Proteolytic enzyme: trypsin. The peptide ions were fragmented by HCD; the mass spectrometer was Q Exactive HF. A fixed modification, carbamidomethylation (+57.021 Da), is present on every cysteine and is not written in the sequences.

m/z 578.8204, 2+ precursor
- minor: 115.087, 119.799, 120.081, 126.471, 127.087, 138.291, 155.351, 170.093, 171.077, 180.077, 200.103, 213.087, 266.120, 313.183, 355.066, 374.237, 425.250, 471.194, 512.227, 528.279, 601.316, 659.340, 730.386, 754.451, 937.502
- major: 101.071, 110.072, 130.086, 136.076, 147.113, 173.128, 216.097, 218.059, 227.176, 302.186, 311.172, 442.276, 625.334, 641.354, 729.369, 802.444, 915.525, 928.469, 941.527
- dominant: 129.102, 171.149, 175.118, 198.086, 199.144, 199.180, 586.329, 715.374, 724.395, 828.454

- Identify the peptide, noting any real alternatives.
  * QSIIEGSPAVR	0.99

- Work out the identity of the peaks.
  a1+ = 101.071, y1+ = 175.118, b2-H2O+ = 198.086, b2+ = 216.097, b3-H2O+ = 311.172, y4-NH3+ = 425.250, y4+ = 442.276, y6+ = 586.329, y8+ = 828.454

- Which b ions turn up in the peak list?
  b2.

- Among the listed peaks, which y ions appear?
  y1, y4, y6 and y8.

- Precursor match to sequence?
  Calculated m/z: 578.8197; error: +1.3 ppm.

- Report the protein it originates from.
  DUF547 domain-containing protein (PTTT1_LOCUS46932, A0A8J9SVM1), residues 272 to 282.